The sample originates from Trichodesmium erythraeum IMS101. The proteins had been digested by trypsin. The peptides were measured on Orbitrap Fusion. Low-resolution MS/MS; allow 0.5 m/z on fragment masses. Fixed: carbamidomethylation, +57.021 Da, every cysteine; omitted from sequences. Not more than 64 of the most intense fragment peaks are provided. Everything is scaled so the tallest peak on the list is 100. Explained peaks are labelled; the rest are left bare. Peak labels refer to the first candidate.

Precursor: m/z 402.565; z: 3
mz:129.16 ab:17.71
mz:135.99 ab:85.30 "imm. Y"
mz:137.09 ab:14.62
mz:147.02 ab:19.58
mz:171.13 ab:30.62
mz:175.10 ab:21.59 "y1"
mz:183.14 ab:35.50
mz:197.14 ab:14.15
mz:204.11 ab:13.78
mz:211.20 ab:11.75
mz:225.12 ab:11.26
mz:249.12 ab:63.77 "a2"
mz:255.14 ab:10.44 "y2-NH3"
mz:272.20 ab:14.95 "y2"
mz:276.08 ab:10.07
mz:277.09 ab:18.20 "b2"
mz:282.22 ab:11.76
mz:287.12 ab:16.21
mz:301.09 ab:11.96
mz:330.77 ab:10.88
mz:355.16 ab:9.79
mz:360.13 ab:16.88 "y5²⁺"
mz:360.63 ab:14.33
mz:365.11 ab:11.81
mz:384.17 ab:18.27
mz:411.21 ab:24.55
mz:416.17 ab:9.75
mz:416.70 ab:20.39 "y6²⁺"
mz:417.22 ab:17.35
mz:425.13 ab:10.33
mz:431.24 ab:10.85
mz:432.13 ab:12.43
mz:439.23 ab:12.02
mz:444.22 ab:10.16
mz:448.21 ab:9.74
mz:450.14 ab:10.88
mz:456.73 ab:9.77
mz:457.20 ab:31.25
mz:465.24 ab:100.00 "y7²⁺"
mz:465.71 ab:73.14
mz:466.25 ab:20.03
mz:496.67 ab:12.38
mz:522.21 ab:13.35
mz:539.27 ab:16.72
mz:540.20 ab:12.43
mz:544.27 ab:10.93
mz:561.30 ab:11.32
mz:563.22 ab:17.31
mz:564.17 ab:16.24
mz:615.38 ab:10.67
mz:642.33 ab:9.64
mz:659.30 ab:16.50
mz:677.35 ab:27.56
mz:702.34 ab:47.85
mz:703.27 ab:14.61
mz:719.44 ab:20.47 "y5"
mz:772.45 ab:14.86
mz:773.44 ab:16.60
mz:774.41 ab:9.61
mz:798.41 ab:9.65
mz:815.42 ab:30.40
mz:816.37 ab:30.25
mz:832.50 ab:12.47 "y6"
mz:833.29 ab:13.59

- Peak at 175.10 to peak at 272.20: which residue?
  It works out to 97.10, which fits proline (P) (residue mass 97.05).

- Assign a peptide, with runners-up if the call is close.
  {"IYPLYQRPR": "98%"}

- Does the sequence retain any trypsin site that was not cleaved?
  There are none.